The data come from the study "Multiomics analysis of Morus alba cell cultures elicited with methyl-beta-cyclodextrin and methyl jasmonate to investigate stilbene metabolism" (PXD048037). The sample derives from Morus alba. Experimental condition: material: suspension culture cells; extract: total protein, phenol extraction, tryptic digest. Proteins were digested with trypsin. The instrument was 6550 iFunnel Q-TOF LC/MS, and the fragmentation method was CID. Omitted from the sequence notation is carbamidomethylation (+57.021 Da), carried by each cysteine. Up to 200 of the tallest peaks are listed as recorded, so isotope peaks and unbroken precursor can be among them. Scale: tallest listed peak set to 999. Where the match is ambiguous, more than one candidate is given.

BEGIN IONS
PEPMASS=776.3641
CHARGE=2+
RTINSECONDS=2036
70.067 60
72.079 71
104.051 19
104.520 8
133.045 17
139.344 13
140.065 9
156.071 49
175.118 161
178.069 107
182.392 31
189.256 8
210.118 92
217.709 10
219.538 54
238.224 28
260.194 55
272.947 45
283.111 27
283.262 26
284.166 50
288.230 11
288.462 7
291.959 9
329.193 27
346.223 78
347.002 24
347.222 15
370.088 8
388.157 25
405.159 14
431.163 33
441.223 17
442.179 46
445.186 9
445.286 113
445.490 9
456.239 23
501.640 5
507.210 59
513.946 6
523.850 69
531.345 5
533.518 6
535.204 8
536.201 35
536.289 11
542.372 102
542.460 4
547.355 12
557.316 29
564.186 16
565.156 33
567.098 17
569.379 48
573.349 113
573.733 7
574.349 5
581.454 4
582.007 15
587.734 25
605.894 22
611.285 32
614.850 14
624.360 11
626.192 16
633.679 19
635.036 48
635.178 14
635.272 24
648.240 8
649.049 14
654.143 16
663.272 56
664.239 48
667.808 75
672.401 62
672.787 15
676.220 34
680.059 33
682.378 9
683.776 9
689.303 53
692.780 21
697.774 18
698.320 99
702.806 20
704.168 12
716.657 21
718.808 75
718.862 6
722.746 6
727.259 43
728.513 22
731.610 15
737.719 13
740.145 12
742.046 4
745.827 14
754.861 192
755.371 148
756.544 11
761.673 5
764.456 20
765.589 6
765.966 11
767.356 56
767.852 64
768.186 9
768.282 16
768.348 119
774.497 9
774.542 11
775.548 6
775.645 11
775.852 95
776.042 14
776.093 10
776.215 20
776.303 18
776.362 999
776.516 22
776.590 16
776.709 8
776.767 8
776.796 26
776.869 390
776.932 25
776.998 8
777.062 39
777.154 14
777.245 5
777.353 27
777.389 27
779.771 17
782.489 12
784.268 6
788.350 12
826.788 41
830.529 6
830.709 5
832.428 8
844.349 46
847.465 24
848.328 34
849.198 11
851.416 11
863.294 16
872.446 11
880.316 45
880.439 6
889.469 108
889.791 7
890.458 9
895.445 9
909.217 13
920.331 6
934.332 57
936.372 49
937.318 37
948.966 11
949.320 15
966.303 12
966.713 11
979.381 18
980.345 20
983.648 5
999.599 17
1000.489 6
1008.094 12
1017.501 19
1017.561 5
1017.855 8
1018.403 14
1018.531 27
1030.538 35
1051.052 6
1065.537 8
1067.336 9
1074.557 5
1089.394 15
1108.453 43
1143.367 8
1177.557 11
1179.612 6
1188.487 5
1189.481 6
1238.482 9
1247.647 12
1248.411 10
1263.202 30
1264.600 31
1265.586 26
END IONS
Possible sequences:
- VGMSCQGCVGAVK[Carbamyl]R, probability 0.90
Mods: carbamylation on K13
Elemental formula: C60H106N22O20S3
Calculated monoisotopic mass: 1550.7116 Da
Error: +1.3 ppm
Protein match: Copper transport protein ATOX1 (L484_018316, W9QGD7)
Observed mass: 1550.714 Da
Peak annotations: 72.079 -> imm. V | 104.051 -> imm. M | 133.045 -> imm. C(cam) | 175.118 -> y1 | 329.193 -> y2-NH3 | 346.223 -> y2 | 445.186 -> internal-QGCV | 445.286 -> y3 | 507.210 -> a5 | 535.204 -> b5 | 573.349 -> y5 | 574.349 -> y5 13C | 663.272 -> b6 | 689.303 -> b13 2+ | 698.320 -> y12 2+ | 767.356 -> p-H2O 2+ | 767.852 -> p-NH3 2+ | 768.348 -> p-NH3 2+ 13C | 776.362 -> p 2+ | 863.294 -> b8-NH3 | 872.446 -> y8-NH3 | 880.316 -> b8 | 889.469 -> y8 | 979.381 -> b9 | 1000.489 -> y9-NH3 | 1018.403 -> b10-H2O | 1177.557 -> y10 | 1188.487 -> b12-H2O | 1189.481 -> b12-NH3 | 1264.600 -> y11